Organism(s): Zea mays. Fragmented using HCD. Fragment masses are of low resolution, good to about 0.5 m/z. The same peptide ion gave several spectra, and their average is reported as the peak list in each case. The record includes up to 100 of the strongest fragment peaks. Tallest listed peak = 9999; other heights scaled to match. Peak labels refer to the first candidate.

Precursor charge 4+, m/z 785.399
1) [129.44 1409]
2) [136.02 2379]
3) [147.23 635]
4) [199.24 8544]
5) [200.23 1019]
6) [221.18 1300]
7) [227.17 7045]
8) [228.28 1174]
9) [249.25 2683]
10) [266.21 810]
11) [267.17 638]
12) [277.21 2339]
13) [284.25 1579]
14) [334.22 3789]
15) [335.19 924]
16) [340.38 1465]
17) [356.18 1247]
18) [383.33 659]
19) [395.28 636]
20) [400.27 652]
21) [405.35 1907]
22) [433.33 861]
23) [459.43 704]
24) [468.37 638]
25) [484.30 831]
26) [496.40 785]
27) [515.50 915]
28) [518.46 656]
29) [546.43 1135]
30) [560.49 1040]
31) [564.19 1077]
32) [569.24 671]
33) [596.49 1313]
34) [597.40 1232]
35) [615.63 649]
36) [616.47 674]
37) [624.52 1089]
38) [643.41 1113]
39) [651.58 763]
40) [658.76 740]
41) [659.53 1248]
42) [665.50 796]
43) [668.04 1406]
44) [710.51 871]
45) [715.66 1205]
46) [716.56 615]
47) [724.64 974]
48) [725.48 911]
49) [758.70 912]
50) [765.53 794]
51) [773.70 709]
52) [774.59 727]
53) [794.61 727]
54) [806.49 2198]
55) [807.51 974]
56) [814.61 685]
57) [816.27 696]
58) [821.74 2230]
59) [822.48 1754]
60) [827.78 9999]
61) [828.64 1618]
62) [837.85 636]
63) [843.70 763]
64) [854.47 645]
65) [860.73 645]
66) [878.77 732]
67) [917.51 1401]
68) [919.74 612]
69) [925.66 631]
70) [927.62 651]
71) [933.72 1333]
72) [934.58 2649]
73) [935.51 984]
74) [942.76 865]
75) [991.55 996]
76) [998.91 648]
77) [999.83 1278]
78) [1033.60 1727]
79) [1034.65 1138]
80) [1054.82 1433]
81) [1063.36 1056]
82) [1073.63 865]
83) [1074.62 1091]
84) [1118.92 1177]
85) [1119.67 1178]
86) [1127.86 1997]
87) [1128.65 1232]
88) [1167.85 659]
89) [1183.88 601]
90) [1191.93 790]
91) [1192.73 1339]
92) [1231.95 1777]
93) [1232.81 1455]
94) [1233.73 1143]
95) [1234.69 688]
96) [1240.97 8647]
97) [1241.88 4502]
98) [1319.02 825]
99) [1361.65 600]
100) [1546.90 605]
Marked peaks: 147.23 is y1 +K, 284.25 is y2 +H, 643.41 is y5 +TEE, 806.49 is y6 +Y, 934.58 is y7 +Q, 1033.60 is y8 +V, 1233.73 is y10 +SL, 1361.65 is y11 +Q, 942.76 is y15 2+, 1063.36 is y17 2+ +QL, 1127.86 is y18 2+ +E, 1240.97 is y20 2+ +PE, 827.78 is y20 3+, 1319.02 is y22 2+ +GV, 227.17 is b2 +LI, 340.38 is b3 +L, 560.49 is b5 +YG, 659.53 is b6 +V, 266.21 is y2-H2O, 395.28 is y3-H2O, 917.51 is y7-NH3, 199.24 is a2, 136.02 is immonium Y, 807.51 is y6 M+1, 935.51 is y7 M+1, 1034.65 is y8 M+1, 1234.69 is y10 M+1
Best match: LILYGVPEEQLQEHQQSLVQYTEEHK [near certain, 99%]
Mods: none
Formula: C140H216N36O46
Theoretical neutral mass: 3137.5669 Da
Backbone bonds with an ion: 16 of 25